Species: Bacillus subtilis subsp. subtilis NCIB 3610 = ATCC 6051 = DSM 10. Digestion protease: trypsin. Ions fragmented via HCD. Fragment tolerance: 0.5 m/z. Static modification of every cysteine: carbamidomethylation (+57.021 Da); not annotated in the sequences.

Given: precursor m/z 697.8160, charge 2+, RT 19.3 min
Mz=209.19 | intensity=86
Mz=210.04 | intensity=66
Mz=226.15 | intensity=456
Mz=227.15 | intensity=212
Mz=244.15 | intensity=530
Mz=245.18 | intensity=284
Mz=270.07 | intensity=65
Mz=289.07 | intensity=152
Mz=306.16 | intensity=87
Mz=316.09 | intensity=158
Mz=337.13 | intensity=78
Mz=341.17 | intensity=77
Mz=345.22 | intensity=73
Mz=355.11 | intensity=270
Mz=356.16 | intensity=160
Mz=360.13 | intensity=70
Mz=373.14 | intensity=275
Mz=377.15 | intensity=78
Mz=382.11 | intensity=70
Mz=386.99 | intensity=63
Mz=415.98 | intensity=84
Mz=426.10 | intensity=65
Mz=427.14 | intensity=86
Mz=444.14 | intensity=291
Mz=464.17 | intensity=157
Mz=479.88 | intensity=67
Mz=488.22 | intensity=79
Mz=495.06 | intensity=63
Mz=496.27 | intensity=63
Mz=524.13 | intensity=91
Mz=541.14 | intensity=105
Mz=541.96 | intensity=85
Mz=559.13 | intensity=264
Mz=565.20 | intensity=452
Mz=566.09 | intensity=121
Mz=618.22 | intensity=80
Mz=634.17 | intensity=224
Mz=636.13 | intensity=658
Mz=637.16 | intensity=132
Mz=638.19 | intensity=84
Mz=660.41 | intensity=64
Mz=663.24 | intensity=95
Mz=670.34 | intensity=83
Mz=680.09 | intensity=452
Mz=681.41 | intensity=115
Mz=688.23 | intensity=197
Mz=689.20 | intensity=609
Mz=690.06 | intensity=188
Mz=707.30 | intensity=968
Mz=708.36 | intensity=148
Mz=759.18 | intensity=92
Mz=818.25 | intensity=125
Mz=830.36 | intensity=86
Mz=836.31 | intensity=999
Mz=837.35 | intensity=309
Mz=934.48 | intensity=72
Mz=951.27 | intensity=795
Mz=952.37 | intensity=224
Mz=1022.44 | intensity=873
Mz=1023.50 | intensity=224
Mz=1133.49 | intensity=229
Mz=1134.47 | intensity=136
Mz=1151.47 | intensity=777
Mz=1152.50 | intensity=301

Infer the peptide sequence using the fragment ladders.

Precursor (2+) at m/z 697.8160: neutral mass 1393.617 Da.

Here is the y series, read from the C-terminus and starting from water plus a proton (19.018):
y2 306.16: +287.14 = a gap that could be M + R, or T + W
y3 377.15: +70.99 = A
y4 464.17: +87.02 = S
y5 565.20: +101.03 = T
y6 636.13: +70.93 = A
y7 707.30: +71.17 = A
y8 836.31: +129.01 = E
y9 951.27: +114.96 = D
y10 1022.44: +71.17 = A
y11 1151.47: +129.03 = E
From the final y ion to the whole peptide (MH+): 243.15 = a gap that could be D + K/Q, or E + N, or G + W, or R + S

b ions in order from the N-terminus, measured from a proton (1.007):
b2 244.15: +243.14 = a gap that could be D + K/Q, or E + N, or G + W, or R + S
b3 373.14: +128.99 = E
b4 444.14: +71.00 = A
b5 559.13: +114.99 = D
b6 688.23: +129.10 = E
b7 759.18: +70.95 = A
b8 830.36: +71.18 = A

Partial sequence: (243.14 Da)EADEAATSA(287.14 Da).

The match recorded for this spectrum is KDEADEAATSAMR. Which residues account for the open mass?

Gap 243.14 -> KD (243.122)
Gap 287.14 -> MR (287.142)
Calculated mass 1393.614 Da; observed 1393.617 Da.

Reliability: 99%
Fragment assignments:
  306.16 y2
  377.15 y3
  464.17 y4
  565.20 y5
  636.13 y6
  707.30 y7
  836.31 y8
  951.27 y9
  1022.44 y10
  1151.47 y11
  634.17 y12(2+)
  244.15 b2
  373.14 b3
  444.14 b4
  559.13 b5
  688.23 b6
  759.18 b7
  830.36 b8
  289.07 y2-NH3
  360.13 y3-NH3
  618.22 y6-H2O
  934.48 y9-NH3
  226.15 b2-H2O
  355.11 b3-H2O
  426.10 b4-H2O
  427.14 b4-NH3
  541.14 b5-H2O
  566.09 y5 iso1
  637.16 y6 iso1
  708.36 y7 iso1
  837.35 y8 iso1
  952.37 y9 iso1
  1023.50 y10 iso1
  1152.50 y11 iso1